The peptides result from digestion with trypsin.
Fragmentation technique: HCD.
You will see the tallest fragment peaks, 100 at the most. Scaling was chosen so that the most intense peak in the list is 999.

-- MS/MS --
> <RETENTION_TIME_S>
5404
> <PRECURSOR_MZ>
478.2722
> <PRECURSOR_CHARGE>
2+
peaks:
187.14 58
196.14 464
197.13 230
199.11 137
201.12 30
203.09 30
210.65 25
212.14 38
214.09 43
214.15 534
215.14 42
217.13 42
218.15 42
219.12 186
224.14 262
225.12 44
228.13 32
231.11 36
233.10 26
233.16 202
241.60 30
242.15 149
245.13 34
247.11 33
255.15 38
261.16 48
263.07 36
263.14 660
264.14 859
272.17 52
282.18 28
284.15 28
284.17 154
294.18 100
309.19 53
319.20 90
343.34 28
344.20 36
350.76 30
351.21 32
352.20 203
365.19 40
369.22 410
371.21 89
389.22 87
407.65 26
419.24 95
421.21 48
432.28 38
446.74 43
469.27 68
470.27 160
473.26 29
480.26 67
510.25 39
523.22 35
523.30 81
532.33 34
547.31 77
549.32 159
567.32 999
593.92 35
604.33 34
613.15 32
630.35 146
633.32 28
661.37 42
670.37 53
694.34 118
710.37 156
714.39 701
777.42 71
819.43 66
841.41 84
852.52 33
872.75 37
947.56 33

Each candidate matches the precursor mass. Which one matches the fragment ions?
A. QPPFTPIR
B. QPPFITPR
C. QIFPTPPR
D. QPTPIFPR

C (QIFPTPPR).

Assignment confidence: 99%
Interpreted peaks: [(199.11, "internal PT"), (214.15, "a2"), (217.13, "internal FP-CO"), (224.14, "b2-H2O"), (225.12, "b2-NH3"), (233.16, "internal IF-CO"), (242.15, "b2"), (245.13, "internal FP"), (255.15, "y2-NH3"), (261.16, "internal IF"), (272.17, "y2"), (284.17, "y5 2+"), (351.21, "y3-H2O"), (352.20, "y3-NH3"), (369.22, "y3"), (371.21, "b3-H2O"), (389.22, "b3"), (469.27, "parent-H2O 2+"), (470.27, "y4"), (549.32, "y5-H2O"), (567.32, "y5"), (714.39, "y6")]